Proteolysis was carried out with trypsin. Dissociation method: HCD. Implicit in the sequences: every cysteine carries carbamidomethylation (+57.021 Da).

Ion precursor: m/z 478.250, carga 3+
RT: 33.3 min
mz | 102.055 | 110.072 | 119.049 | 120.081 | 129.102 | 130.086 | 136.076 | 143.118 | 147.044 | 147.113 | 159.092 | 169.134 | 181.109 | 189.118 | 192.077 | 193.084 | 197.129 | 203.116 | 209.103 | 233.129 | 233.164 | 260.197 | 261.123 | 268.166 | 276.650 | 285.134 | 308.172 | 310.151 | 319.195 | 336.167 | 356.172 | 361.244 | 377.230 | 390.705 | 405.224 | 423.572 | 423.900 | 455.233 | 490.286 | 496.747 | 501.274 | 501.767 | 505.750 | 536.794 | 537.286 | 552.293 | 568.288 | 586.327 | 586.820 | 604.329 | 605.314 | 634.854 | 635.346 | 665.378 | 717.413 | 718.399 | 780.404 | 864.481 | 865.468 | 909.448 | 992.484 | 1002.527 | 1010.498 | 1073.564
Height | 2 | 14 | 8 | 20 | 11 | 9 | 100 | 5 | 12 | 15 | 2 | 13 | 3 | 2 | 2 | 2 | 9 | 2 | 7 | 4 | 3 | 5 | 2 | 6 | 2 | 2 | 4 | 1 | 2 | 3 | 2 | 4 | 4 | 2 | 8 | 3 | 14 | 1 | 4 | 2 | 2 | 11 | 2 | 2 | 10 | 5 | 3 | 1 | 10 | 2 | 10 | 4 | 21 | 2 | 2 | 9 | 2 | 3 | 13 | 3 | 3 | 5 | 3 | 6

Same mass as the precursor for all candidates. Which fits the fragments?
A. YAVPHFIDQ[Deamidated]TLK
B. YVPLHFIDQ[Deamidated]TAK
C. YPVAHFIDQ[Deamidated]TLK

C. b and y ions with a match: 11 for A, 5 for B and 15 for C.

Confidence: probable, 90%
Fragment annotation: immonium H at 110.072, immonium F at 120.081, y1-H2O at 129.102, y1-NH3 at 130.086, immonium Y at 136.076, y1 at 147.113, int(PV-CO) at 169.134, int(AH-CO) at 181.109, int(PV) at 197.129, int(AH) at 209.103, a2 at 233.129, y2 at 260.197, b2 at 261.123, int(PVA) at 268.166, int(HF) at 285.134, int(VAH) at 308.172, int(AHF) at 356.172, y3 at 361.244, int(PVAH) at 405.224, y11^3+ at 423.900, y4 at 490.286, y8^2+ at 501.767, y9^2+ at 537.286, int(PVAHF) at 552.293, b5 at 568.288, y10^2+ at 586.820, y5 at 605.314, y11^2+ at 635.346, int(PVAHFI) at 665.378, y6 at 718.399, y7 at 865.468, y8 at 1002.527, y9 at 1073.564